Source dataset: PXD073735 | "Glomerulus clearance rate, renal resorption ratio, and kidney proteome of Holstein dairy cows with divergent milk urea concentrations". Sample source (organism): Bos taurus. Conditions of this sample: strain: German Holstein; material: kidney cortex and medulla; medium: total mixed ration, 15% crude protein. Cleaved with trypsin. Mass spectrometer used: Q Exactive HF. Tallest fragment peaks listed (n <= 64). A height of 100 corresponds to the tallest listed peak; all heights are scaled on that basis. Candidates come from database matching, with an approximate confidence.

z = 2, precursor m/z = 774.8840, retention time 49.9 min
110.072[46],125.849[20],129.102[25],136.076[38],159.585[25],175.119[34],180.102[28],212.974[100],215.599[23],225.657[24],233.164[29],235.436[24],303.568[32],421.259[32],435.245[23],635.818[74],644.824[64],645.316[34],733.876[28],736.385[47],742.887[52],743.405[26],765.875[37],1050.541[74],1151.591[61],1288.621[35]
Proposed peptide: LM(ox)HTWQTVDFVR
Match confidence: confident
Next best: -
Chemical formula: C70H105N19O19S | Calculated mass: 1547.7555 Da | Precursor mass error: -1.3 ppm | Explained intensity: 54% | Bonds covered: 6 of 11 | Source protein: Inositol oxygenase (MIOX, A7MBE4) | Measured neutral mass: 1547.753 Da | Residues whose order the peaks leave open: L1-M2, W5-Q6, T7-D9, F10-V11
Peak annotations:
mz,ion
110.072,imm(H)
175.119,y1
421.259,y3
635.818,y10-H2O++
644.824,y10++
736.385,y6
742.887,precursor-CH4SO++
765.875,precursor-H2O++
1050.541,y8
1151.591,y9
1288.621,y10